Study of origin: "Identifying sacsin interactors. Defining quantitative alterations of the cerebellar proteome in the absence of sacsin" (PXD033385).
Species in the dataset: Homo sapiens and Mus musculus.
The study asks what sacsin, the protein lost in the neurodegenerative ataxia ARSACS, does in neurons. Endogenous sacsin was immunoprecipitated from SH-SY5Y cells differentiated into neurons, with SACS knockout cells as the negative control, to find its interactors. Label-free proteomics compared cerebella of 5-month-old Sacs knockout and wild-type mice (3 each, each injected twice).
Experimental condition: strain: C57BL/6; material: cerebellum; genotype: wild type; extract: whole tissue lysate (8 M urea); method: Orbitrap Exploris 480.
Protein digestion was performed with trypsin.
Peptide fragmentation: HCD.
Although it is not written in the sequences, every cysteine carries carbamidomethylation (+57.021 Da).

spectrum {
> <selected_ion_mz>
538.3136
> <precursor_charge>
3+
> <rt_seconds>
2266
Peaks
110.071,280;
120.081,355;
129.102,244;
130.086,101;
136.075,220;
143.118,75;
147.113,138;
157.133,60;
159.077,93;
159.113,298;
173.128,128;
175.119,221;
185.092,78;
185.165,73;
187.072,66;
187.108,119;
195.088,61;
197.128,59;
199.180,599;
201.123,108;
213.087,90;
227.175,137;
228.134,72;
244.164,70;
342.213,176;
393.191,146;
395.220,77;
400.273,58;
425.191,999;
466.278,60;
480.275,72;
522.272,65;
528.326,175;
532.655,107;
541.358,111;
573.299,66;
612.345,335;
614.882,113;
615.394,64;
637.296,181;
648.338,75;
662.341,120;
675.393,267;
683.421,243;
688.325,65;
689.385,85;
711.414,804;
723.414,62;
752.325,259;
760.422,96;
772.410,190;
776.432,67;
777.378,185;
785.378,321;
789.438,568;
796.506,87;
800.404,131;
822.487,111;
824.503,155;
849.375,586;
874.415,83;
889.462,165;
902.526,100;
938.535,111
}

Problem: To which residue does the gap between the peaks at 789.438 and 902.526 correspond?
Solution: The match is leucine or isoleucine (L/I): gap 113.088, residue mass 113.084.

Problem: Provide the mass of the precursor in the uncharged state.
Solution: The m/z less the proton mass (1.00728), all multiplied by 3, is 1611.919 Da.

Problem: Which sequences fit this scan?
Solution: VDRLAGVINFQRPK
Assignment confidence: high, 99%

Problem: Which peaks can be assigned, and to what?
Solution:
y1 +K 147.11
y2 +P 244.16
y3 +R 400.27
y4 +Q 528.33
y5 +F 675.39
y6 +N 789.44
y6++ 395.22
y7 +I 902.53
b6 612.35
b7 +V 711.41
b8 +I 824.50
b9 +N 938.54
y1-H2O 129.10
y1-NH3 130.09
y6-NH3 772.41
b4-H2O 466.28
a2 187.11
a7 683.42
a8 796.51
internal-AGV 228.13
immonium F 120.08

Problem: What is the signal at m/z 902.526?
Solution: The annotation at m/z 902.526 is y7, which stands for the last 7 residues (INFQRPK), charge 1+.

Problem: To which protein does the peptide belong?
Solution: 26S proteasome non-ATPase regulatory subunit 12 (Psmd12, Q9D8W5, Mus musculus), residues 406 to 419.